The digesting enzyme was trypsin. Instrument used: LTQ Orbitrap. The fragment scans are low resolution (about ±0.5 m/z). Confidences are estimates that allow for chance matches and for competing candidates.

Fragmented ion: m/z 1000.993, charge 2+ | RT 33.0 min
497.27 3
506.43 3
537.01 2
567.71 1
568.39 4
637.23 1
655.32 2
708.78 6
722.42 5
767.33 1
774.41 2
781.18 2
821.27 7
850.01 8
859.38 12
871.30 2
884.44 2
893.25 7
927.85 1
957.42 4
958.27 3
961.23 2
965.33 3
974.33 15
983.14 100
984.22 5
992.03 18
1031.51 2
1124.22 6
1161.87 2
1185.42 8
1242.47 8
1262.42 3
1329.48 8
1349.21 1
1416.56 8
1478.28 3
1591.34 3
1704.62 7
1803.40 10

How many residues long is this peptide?
Number of residues: 21.

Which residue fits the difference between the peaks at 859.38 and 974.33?
They sit 114.95 apart, and that matches aspartate (D) (residue mass 115.03).

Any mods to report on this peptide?
Yes. Reportable: a heavy SILAC label on R21.

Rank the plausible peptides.
1) QSSGPGASSGPGGDHSELIVR[Label:13C(6)] (99%)

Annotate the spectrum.
b6-NH3 at 497.27, y4 at 506.43, y14 2+ at 708.78, y6 at 722.42, y17 2+ at 821.27, y18 2+ at 850.01, y7 at 859.38, y19 2+ at 893.25, y8-NH3 at 957.42, y8-NH3 13C at 958.27, y8 at 974.33, precursor-H2O 2+ at 992.03, y9 at 1031.51, b14-H2O at 1124.22, y11 at 1185.42, y12 at 1242.47, b15-NH3 at 1262.42, y13 at 1329.48, y14 at 1416.56, b17-NH3 at 1478.28, b18-NH3 at 1591.34, b19-NH3 at 1704.62

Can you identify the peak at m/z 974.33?
It is y8 at m/z 974.33: the last 8 residues (DHSELIVR), charge 1+.

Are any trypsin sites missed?
No, none.